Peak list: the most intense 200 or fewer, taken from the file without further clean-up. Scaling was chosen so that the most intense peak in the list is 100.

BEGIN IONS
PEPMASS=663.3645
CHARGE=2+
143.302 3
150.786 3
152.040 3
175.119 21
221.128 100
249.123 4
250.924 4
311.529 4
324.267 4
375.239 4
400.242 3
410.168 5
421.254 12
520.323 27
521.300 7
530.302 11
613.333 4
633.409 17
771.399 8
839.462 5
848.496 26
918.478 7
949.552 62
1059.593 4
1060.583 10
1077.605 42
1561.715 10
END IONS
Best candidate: TFQTNTIVFVR
Confidence in the match: 0.99
Lower-ranked matches: none
Modified residues: none; Elemental formula: C61H96N16O17; Precursor mass error: +0.4 ppm; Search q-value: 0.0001; Observed mass: 1324.714 Da; Residues the ladder does not order: T1-F2, N5-T6, F9-V10
Ion assignments:
| m/z | ion |
|---|---|
| 175.119 | y1 |
| 221.128 | a2 |
| 249.123 | b2 |
| 421.254 | y3 |
| 520.323 | y4 |
| 530.302 | y9-H2O 2+ |
| 633.409 | y5 |
| 848.496 | y7 |
| 949.552 | y8 |
| 1059.593 | y9-H2O |
| 1060.583 | y9-NH3 |
| 1077.605 | y9 |

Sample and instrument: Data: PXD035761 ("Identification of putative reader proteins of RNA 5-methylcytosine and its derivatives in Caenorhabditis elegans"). The sample was taken from Caenorhabditis elegans. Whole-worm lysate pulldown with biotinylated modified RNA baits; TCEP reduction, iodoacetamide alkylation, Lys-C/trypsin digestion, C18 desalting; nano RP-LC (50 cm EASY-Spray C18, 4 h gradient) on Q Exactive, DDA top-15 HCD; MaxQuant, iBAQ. Recorded for this sample: material: whole worm lysate, RNA bait pulldown; time: gravid adult; medium: NGM plates with E. coli HB101. Enzyme used for proteolysis: trypsin. The spectra were recorded on Q Exactive. Charge deconvolution was applied to those fragments whose charge was readable.